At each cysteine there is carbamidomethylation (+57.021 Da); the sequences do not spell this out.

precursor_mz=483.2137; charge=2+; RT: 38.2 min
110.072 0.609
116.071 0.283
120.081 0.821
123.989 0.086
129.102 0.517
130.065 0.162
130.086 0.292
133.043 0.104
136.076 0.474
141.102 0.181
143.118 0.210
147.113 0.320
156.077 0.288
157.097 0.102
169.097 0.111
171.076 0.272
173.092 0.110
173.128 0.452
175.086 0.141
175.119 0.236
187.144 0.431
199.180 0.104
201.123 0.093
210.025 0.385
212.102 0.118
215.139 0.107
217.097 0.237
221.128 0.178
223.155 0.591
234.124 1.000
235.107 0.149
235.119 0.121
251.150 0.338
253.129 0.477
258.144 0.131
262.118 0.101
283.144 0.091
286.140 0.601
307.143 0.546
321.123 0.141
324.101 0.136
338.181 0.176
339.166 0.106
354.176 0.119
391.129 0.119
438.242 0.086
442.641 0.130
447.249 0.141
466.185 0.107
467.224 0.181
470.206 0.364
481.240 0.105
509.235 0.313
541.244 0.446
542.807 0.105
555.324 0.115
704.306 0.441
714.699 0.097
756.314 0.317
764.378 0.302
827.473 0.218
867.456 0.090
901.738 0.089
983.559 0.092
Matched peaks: y1 = 147.113; y2 = 307.143; y3 = 470.206; y4 = 541.244; y5 = 704.306; b2 = 262.118; y1-H2O = 129.102; y1-NH3 = 130.086; a2 = 234.124; imm F = 120.081; imm C(cam) = 133.043; imm Y = 136.076
Likeliest peptide: NFYAYCK
Certainty: secure, 99%
PTMs: only the fixed ones
Calculated mass: 964.4113 Da
Explained intensity: 34%
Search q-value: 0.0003
Neutral mass: 964.413 Da
Order not fixed by the main ion series: N1-F2

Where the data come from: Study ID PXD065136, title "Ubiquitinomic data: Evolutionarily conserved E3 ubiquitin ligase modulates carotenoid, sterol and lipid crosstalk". Taxonomy: Phaffia rhodozyma. Recorded for this sample: strain: CBS 6938; material: cells; time: 12 h culture; extract: K-ε-GG ubiquitin remnant peptide enrichment. The protease used was trypsin. How were the spectra acquired? On Q Exactive HF-X, using HCD.